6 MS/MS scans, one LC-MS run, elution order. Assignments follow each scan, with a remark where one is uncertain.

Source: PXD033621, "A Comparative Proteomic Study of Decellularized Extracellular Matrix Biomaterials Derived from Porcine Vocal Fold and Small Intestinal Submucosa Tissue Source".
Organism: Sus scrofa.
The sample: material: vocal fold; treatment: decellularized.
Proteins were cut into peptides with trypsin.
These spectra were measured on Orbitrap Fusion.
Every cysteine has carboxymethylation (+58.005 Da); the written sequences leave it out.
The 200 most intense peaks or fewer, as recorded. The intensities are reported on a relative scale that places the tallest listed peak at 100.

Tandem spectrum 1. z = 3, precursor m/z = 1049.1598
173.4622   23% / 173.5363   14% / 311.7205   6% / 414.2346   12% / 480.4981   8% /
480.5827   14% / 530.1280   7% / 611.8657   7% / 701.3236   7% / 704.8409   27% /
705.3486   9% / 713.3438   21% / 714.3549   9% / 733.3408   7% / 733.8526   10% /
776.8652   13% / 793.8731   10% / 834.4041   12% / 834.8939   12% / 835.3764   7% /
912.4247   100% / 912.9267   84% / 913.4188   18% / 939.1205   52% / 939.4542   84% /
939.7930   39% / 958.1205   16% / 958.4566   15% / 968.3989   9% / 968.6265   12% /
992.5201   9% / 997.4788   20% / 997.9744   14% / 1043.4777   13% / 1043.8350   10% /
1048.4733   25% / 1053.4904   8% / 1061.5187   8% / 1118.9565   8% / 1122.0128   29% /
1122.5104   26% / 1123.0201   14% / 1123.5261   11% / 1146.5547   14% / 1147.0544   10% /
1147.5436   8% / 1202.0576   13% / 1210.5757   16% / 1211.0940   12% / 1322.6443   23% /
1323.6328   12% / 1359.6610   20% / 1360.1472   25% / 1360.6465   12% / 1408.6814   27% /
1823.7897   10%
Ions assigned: {"414.2346": "y4", "713.3438": "y7", "1408.6814": "y14", "704.8409": "y14^2", "733.3408": "y15^2", "776.8652": "y16^2", "912.4247": "y19^2", "997.4788": "y21^2", "1061.5187": "y22^2", "1146.5547": "y24^2", "1210.5757": "y25^2", "1359.6610": "y28^2", "1322.6443": "b14", "1202.0576": "y25-NH3^2", "1043.4777": "precursor-NH3^3", "705.3486": "y14^2 iso1", "912.9267": "y19^2 iso1", "997.9744": "y21^2 iso1", "1147.0544": "y24^2 iso1"}
Shortlist:
- GDTGPP[Oxidation]GQQGLQGLP[Oxidation]GTSGPP[Oxidation]GENGKP[Oxidation]GEP[Oxidation]GPK	outside chance

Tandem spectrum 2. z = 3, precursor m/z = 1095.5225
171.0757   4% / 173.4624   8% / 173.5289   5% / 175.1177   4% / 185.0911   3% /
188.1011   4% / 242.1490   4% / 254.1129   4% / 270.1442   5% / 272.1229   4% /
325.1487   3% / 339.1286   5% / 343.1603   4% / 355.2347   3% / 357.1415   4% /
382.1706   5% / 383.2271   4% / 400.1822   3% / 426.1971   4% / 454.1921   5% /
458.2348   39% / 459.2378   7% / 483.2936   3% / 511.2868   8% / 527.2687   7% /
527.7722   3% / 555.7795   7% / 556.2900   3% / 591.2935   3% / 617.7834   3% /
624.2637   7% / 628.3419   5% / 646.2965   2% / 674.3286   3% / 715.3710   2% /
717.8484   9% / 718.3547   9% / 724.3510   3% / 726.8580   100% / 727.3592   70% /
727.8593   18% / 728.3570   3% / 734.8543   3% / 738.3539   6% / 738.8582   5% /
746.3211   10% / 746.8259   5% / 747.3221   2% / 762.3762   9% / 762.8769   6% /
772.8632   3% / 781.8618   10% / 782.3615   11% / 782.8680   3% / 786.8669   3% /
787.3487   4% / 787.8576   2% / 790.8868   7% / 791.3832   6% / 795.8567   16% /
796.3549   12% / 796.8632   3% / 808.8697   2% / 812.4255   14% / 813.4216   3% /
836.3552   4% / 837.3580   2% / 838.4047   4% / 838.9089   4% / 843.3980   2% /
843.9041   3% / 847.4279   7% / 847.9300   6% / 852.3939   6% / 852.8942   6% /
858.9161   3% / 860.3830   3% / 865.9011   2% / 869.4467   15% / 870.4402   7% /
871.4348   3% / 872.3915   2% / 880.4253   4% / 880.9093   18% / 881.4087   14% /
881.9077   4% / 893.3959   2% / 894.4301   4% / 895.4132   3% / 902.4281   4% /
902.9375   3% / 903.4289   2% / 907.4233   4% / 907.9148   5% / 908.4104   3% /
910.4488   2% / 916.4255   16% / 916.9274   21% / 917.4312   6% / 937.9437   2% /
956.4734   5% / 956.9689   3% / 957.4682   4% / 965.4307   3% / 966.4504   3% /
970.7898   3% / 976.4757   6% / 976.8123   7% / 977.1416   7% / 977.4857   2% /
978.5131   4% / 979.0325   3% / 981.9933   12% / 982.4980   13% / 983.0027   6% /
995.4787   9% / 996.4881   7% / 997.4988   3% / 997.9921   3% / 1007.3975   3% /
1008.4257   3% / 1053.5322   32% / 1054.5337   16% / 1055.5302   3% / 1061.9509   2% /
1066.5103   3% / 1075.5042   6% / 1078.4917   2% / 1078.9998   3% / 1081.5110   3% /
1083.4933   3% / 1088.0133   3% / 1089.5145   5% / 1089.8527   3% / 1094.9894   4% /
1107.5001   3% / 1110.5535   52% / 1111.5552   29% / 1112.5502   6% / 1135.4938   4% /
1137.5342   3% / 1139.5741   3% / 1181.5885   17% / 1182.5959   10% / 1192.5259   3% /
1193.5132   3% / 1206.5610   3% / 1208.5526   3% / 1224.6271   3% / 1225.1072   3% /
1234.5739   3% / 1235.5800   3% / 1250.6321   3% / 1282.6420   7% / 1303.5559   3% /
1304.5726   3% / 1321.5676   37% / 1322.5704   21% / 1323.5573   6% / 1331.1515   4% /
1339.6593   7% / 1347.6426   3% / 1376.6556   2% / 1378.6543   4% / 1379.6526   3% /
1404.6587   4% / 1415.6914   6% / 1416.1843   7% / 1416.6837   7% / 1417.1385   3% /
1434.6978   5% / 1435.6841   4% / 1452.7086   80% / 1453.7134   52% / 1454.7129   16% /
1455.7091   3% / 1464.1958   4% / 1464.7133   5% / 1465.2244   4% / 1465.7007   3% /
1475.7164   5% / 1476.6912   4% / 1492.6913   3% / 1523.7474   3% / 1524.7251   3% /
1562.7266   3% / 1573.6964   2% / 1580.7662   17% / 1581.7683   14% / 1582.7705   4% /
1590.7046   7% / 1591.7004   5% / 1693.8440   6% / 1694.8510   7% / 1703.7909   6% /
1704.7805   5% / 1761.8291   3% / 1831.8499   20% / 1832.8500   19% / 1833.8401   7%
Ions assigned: no ion series assigned
Shortlist: unknown

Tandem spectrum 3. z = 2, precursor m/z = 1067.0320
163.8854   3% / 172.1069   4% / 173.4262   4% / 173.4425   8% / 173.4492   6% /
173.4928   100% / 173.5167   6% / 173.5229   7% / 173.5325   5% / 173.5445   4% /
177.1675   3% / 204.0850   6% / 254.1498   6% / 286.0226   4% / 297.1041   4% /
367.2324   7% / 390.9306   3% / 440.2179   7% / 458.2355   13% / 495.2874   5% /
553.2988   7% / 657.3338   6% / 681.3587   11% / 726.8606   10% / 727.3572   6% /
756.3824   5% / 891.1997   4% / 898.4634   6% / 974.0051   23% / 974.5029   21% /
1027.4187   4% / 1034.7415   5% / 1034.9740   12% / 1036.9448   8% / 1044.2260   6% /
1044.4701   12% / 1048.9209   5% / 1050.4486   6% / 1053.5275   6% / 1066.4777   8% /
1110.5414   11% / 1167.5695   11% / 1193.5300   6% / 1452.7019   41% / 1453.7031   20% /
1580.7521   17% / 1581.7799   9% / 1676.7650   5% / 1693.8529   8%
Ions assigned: {"458.2355": "y4", "1053.5275": "y11", "1110.5414": "y12", "1452.7019": "y16", "726.8606": "y16^2", "1580.7521": "y18", "1693.8529": "y19", "974.0051": "y22^2", "440.2179": "b5", "553.2988": "b6", "681.3587": "b8", "254.1498": "internal-PGV", "367.2324": "internal-PGVL", "727.3572": "y16^2 iso1", "974.5029": "y22^2 iso1", "1453.7031": "y16 iso1"}
Shortlist:
- GEPGVLGAP[Oxidation]GTAGPSGPSGLPGER	outside chance

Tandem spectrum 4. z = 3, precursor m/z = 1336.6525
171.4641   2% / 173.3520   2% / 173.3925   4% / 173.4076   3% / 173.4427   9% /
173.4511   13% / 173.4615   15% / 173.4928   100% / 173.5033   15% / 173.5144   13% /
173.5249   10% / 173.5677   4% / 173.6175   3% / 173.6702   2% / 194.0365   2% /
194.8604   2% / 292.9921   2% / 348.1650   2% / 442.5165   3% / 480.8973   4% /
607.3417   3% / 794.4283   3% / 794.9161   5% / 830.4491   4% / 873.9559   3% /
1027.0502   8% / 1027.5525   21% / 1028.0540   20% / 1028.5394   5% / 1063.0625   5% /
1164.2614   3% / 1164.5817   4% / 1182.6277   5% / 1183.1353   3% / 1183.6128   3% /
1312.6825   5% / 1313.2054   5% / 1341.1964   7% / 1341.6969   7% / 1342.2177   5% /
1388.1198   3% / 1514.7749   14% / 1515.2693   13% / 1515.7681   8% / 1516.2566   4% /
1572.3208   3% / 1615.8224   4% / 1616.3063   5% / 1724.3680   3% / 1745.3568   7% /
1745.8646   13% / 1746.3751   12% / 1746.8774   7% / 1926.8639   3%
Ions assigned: {"607.3417": "y10^2", "794.9161": "y13^2", "873.9559": "y15^2", "1027.5525": "y18^2", "1063.0625": "y19^2", "1182.6277": "y22^2", "1312.6825": "y24^2", "1341.1964": "y25^2", "1514.7749": "y28^2", "1745.3568": "y32^2", "1028.0540": "y18^2 iso1", "1183.1353": "y22^2 iso1", "1341.6969": "y25^2 iso1", "1515.2693": "y28^2 iso1", "1515.7681": "y28^2 iso2", "1745.8646": "y32^2 iso1", "1746.3751": "y32^2 iso2", "1746.8774": "y32^2 iso3"}
Shortlist:
- GPYSNPYSNPYSGPYPAAAPPLSAPN[Deamidated]YPTISRPLICR	favoured

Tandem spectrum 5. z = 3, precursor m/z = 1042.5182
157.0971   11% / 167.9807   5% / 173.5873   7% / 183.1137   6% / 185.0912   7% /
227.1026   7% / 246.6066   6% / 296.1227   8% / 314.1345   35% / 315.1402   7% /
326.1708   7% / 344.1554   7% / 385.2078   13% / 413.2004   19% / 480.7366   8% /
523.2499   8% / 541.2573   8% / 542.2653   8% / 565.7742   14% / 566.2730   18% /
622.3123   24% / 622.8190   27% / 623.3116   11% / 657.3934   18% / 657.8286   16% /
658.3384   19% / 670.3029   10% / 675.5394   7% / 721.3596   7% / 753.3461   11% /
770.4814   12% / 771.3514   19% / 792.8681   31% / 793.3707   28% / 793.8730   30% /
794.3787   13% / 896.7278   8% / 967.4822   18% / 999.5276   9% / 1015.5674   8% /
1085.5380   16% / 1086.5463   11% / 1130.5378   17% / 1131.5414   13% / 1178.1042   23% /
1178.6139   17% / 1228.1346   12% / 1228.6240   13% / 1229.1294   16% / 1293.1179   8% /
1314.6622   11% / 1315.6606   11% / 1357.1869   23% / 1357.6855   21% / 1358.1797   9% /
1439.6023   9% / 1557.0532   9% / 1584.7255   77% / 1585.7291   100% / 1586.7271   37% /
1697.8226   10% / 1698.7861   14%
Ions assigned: {"1085.5380": "y10", "1584.7255": "y15", "792.8681": "y15^2", "1697.8226": "y16", "1228.1346": "y23^2", "185.0912": "b2", "314.1345": "b3", "413.2004": "b4", "541.2573": "b6", "670.3029": "b7", "771.3514": "b8", "967.4822": "b10", "1130.5378": "b11", "1314.6622": "b13", "173.5873": "y3-NH3^2", "296.1227": "b3-H2O", "523.2499": "b6-H2O", "753.3461": "b8-H2O", "157.0971": "a2", "385.2078": "a4", "227.1026": "internal-PE", "326.1708": "internal-PEV", "657.3934": "internal-PVYLAL", "315.1402": "b3 iso1", "542.2653": "b6 iso1", "793.3707": "y15^2 iso1", "793.8730": "y15^2 iso2", "794.3787": "y15^2 iso3", "1086.5463": "y10 iso1", "1131.5414": "b11 iso1", "1315.6606": "b13 iso1", "1585.7291": "y15 iso1", "1586.7271": "y15 iso2"}
Shortlist:
- SPEVGAETPVYLALLPSDAEGPHGQFVTDK isolated at M+1	probable

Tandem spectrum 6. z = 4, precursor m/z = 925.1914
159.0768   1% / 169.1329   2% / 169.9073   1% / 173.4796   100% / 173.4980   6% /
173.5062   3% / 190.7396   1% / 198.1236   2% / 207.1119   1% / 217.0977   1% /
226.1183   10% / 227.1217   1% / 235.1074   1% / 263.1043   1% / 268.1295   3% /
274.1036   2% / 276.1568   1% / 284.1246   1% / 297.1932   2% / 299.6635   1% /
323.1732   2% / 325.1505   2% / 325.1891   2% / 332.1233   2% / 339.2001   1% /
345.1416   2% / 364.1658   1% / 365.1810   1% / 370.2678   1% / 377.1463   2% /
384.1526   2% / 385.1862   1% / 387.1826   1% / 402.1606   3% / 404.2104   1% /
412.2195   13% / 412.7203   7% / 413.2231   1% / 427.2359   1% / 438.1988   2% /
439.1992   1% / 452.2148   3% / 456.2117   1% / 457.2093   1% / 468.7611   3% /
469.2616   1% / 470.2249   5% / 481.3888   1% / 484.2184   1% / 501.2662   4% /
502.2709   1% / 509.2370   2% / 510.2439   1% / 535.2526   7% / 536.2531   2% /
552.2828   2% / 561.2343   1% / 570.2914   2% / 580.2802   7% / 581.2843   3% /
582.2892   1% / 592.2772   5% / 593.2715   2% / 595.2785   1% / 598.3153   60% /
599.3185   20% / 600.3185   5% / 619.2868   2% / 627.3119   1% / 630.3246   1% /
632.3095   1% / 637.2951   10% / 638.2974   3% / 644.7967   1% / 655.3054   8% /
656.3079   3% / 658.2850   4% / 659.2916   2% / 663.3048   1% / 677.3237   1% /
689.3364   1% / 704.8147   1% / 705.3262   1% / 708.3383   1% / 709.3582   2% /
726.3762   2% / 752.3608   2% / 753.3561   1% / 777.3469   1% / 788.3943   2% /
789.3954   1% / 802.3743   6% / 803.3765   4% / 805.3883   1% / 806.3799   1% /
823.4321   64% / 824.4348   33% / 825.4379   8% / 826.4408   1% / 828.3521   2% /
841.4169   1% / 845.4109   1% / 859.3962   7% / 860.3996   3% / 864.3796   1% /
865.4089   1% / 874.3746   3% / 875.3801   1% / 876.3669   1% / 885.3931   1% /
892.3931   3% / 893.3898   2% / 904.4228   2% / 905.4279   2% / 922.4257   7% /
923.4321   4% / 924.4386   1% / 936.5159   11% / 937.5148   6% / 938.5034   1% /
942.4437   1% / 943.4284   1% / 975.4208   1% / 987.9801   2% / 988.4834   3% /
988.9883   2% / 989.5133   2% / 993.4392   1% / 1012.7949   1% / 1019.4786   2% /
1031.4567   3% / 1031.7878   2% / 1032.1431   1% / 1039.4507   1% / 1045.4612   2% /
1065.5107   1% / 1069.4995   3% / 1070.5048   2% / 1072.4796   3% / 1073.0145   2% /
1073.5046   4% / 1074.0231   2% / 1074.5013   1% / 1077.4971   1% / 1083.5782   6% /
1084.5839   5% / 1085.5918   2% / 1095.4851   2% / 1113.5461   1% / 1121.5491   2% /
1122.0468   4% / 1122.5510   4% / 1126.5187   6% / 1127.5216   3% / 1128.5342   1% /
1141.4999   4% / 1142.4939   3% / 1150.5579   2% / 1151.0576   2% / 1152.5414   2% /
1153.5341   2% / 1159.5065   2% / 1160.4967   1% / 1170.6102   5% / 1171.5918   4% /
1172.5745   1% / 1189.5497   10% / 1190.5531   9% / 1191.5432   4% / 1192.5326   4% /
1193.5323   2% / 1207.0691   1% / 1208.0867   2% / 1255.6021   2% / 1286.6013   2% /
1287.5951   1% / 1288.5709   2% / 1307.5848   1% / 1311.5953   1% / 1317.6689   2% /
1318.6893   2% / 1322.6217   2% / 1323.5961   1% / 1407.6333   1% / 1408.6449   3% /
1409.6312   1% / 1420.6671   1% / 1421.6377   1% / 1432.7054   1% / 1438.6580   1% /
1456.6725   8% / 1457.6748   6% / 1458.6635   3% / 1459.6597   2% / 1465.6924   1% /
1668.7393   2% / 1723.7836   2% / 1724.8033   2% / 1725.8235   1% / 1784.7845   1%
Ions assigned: {"276.1568": "y2", "404.2104": "y3", "501.2662": "y4", "598.3153": "y5", "299.6635": "y5^2", "726.3762": "y6", "823.4321": "y7", "412.2195": "y7^2", "936.5159": "y8", "468.7611": "y8^2", "1083.5782": "y9", "1170.6102": "y10", "1317.6689": "y11", "1432.7054": "y12", "987.9801": "y18^2", "1073.0145": "y20^2", "1121.5491": "y21^2", "159.0768": "b2", "274.1036": "b3", "345.1416": "b4", "402.1606": "b5", "655.3054": "b8", "752.3608": "b9", "865.4089": "b10", "922.4257": "b11", "1019.4786": "b12", "1189.5497": "b14", "1286.6013": "b15", "1456.6725": "b17", "1723.7836": "b20", "387.1826": "y3-NH3", "709.3582": "y6-NH3", "708.3383": "y12-NH3^2", "1408.6449": "y28-NH3^2", "384.1526": "b5-H2O", "580.2802": "b7-H2O", "637.2951": "b8-H2O", "904.4228": "b11-H2O", "1438.6580": "b17-H2O", "627.3119": "a8", "198.1236": "internal-PQ-CO", "207.1119": "internal-FS-CO", "217.0977": "internal-FS-H2O", "226.1183": "internal-PQ", "235.1074": "internal-FS", "263.1043": "internal-FD", "268.1295": "internal-GPP[Oxidation]", "323.1732": "internal-PQP", "325.1505": "internal-GPP[Oxidation]G", "325.1891": "internal-AGPV", "339.2001": "internal-LPQ", "365.1810": "internal-PP[Oxidation]GP", "377.1463": "internal-GGFD", "438.1988": "internal-P[Oxidation]GPP[Oxidation]G", "452.2148": "internal-PPQE", "509.2370": "internal-P[Oxidation]GPPSG", "535.2526": "internal-PP[Oxidation]GPP[Oxidation]G", "561.2343": "internal-PSGGFD", "677.3237": "internal-PQPPQE", "227.1217": "internal-PQ iso1", "412.7203": "y7^2 iso1", "413.2231": "y7^2 iso2", "439.1992": "internal-P[Oxidation]GPP[Oxidation]G iso1", "469.2616": "y8^2 iso1", "502.2709": "y4 iso1", "510.2439": "internal-P[Oxidation]GPPSG iso1", "536.2531": "internal-PP[Oxidation]GPP[Oxidation]G iso1", "581.2843": "b7-H2O iso1", "582.2892": "b7-H2O iso2", "599.3185": "y5 iso1", "600.3185": "y5 iso2", "638.2974": "b8-H2O iso1", "656.3079": "b8 iso1", "824.4348": "y7 iso1", "825.4379": "y7 iso2", "826.4408": "y7 iso3", "905.4279": "b11-H2O iso1", "923.4321": "b11 iso1", "924.4386": "b11 iso2", "937.5148": "y8 iso1", "988.4834": "y18^2 iso1", "988.9883": "y18^2 iso2", "1084.5839": "y9 iso1", "1085.5918": "y9 iso2", "1122.0468": "y21^2 iso1", "1122.5510": "y21^2 iso2", "1190.5531": "b14 iso1", "1287.5951": "b15 iso1", "1457.6748": "b17 iso1"}
Shortlist:
- TGDAGPVGPP[Oxidation]GPP[Oxidation]GPP[Oxidation]GPP[Oxidation]GPPSGGFDFSFLPQPPQEK	favoured